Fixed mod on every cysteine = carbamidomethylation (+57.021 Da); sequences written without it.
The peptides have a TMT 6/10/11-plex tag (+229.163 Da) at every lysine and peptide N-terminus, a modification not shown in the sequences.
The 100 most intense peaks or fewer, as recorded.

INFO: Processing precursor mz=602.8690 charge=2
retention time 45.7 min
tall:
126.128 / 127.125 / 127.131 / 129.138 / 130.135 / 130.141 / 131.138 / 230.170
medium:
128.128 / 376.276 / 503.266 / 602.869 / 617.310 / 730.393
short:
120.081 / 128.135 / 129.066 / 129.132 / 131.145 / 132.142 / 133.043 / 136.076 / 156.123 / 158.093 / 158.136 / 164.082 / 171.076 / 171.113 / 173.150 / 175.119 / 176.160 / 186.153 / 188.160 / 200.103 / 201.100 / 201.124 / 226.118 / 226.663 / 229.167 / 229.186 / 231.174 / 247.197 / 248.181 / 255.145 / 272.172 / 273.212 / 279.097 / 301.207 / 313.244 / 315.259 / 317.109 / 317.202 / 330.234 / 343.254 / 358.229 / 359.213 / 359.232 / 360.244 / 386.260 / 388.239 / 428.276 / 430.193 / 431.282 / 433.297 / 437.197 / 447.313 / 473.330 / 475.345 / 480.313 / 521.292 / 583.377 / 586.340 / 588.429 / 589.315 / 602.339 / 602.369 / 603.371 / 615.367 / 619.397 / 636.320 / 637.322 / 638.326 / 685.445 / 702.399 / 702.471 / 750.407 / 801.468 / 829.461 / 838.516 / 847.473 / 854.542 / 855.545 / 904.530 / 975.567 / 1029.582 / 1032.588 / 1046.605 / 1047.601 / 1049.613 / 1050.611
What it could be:
1) ASDNLVK	very strong
Formula: C47[13C]8H95N11[15N]2O16
Theoretical neutral mass: 1203.7229 Da
Precursor mass error: +0.5 ppm
Share of listed intensity explained: 80%
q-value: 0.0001
Protein match: Talin-1 (Tln1, P26039)
Residues: 2466-2472
Taxon: Mus musculus
Precursor neutral mass: 1203.723 Da
Matched peaks:
- 126.13: tag reporter
- 127.13: tag reporter
- 127.13: tag reporter
- 128.13: tag reporter
- 128.14: tag reporter
- 129.13: tag reporter
- 129.14: tag reporter
- 130.14: tag reporter
- 130.14: tag reporter
- 131.14: tag reporter
- 131.15: tag reporter
- 132.14: tag reporter isotope
- 230.17: cleaved tag
- 231.17: cleaved tag isotope
- 273.21: a1+
- 301.21: b1+
- 317.11: internal SDN
- 360.24: a2+
- 376.28: y1+
- 388.24: b2+
- 430.19: internal SDNL
- 475.35: y2+
- 503.27: b3+
- 588.43: y3+
- 589.32: a4+
- 602.87: parent++
- 603.37: parent++ isotope
- 617.31: b4+
- 685.45: y4-NH3+
- 702.40: a5+
- 702.47: y4+
- 730.39: b5+
- 801.47: a6+
- 829.46: b6+
- 904.53: y6+

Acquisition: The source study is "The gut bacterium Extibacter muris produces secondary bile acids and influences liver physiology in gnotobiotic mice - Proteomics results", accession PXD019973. Sample: Mus musculus. The sample: material: liver. Proteins were proteolysed with trypsin. Data acquired on Q Exactive HF.